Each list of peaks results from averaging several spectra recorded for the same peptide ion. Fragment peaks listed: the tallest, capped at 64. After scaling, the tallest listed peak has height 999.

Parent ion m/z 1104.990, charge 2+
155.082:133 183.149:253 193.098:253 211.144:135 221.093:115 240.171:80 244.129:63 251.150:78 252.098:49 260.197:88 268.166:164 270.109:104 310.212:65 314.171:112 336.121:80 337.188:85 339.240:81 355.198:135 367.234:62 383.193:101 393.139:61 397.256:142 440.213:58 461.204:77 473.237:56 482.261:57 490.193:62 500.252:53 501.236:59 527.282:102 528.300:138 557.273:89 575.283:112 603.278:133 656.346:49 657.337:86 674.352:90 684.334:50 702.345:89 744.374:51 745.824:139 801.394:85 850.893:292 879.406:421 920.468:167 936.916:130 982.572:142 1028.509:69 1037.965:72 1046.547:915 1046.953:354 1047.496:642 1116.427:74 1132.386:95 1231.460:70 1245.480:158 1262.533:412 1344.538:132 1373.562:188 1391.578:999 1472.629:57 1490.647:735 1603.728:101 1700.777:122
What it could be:
* GYDGPIVEC(+57.02)EKC(+57.02)GSEMHLK (confidence 99%)
Monoisotopic mass: 2207.9650 Da | Cleavages seen: 12 of 18 | Source protein: DNA topoisomerase 1 (topA, P06612) | Protein's organism: Escherichia coli
Assigned peaks: 193.10: a2+, 221.09: b2+, 260.20: y2+, 268.17: internal GPI, 270.11: internal DGP, 310.21: internal PIV, 336.12: b3+, 367.23: internal GPIV, 383.19: internal DGPI, 393.14: b4+, 397.26: y3+, 490.19: b5+, 528.30: y4+, 575.28: a6+, 603.28: b6+, 657.34: y5+, 674.35: a7+, 684.33: b7-H2O+, 702.35: b7+, 744.37: y6+, 801.39: y7+, 1391.58: b12-NH3+

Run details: The origin of the sample is Escherichia coli. Fragmented by HCD.